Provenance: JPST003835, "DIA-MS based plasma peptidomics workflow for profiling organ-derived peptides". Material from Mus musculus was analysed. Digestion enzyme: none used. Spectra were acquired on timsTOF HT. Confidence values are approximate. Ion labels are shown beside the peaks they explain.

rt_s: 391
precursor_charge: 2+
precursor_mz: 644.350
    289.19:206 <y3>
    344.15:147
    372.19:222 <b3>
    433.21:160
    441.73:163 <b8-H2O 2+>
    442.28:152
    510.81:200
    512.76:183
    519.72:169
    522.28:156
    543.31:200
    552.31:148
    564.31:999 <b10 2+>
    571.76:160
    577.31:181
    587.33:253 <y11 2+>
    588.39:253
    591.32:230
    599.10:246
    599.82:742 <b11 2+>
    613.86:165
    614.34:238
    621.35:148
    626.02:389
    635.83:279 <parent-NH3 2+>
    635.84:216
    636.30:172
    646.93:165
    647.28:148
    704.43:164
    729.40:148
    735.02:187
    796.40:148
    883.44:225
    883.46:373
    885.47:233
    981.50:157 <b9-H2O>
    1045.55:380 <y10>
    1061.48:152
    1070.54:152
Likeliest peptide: NKEDVDKAVKAA, almost certain
Chemical formula: C54H94N16O20
Organism: Mus musculus
Residues whose order the peaks leave open: D4-V9